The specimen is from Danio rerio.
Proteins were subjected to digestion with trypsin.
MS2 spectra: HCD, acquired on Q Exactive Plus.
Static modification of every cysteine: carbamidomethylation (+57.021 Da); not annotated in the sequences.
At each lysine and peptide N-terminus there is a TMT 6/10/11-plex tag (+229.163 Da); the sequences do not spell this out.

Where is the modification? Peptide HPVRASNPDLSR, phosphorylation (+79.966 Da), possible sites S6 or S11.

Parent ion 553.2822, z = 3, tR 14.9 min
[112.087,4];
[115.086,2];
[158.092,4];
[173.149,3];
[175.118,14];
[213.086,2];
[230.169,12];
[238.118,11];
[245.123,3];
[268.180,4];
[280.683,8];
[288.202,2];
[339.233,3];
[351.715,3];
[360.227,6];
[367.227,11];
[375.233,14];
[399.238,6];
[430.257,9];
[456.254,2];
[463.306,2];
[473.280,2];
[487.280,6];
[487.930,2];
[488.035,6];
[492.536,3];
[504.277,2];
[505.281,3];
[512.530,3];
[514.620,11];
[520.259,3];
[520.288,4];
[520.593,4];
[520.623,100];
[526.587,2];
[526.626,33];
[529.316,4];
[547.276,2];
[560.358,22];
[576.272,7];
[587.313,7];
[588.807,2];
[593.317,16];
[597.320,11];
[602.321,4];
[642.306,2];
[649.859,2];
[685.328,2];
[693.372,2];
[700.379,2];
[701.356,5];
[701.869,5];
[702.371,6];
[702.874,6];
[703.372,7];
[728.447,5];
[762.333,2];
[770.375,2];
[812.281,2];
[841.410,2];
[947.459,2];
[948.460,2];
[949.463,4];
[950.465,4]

HPVRAS[Phospho]NPDLSR, with S6 as the site. The signal assigned to y3 at 375.233, y5 at 587.313 and y6 at 701.356 is compatible with S6 and not with S11.

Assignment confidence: 99%
What each peak is:
- 175.118: y1
- 375.233: y3
- 587.313: y5
- 701.356: y6
- 367.227: b1
- 360.227: b4²⁺
- 642.306: b9²⁺
- 158.092: y1-NH3
- 245.123: y2-NH3
- 770.375: y7-H3PO4
- 841.410: y8-H3PO4
- 597.320: y11-H3PO4²⁺
- 351.715: b4-NH3²⁺
- 430.257: b6-H3PO4²⁺
- 487.280: b7-H3PO4²⁺
- 593.317: b9-H3PO4²⁺
- 649.859: b10-H3PO4²⁺
- 693.372: b11-H3PO4²⁺
- 339.233: a1
- 520.623: parent-H3PO4³⁺
- 547.276: parent-H2O³⁺
- 213.086: internal PD
- 112.087: Imm-R-NH3
- 230.169: intact tag